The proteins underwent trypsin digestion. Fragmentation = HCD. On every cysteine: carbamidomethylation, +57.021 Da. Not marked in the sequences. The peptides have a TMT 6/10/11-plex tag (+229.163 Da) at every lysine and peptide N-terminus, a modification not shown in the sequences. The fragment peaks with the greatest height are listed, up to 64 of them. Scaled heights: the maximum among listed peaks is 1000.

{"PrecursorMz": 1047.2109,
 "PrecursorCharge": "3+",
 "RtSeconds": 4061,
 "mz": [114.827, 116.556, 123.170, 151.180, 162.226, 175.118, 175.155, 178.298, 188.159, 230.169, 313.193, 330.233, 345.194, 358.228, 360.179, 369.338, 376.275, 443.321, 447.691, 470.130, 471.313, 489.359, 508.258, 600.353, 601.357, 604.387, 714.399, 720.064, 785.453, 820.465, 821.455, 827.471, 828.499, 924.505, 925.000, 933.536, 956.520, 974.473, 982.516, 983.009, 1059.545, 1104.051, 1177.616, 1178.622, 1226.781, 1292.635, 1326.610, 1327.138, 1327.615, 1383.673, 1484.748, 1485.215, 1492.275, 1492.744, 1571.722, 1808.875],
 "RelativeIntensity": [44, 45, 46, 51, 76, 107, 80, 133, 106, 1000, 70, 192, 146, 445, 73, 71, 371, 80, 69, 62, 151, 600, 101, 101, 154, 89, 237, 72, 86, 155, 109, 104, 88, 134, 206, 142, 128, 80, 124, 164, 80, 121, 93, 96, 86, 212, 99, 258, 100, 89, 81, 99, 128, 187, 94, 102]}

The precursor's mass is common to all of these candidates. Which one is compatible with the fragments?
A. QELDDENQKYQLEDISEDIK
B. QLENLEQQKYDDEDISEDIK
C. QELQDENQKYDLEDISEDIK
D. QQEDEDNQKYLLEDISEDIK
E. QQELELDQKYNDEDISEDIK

Answer: B

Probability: 99%
Ions assigned: {"intact tag": 230.169, "a(1)": 330.233, "b(1)": 358.228, "y(1)": 376.275, "a(2)": 443.321, "b(2)": 471.313, "y(2)": 489.359, "b(3)": 600.353, "y(3)": 604.387, "b(4)": 714.399, "b(9)++": 785.453, "y(5)": 820.465, "b(5)": 827.471, "b(11)++": 924.505, "b(11)++ isotope": 925.000, "y(6)": 933.536, "b(6)": 956.520, "b(14)++": 1104.051, "y(8)": 1177.616, "y(8) isotope": 1178.622, "y(9)": 1292.635}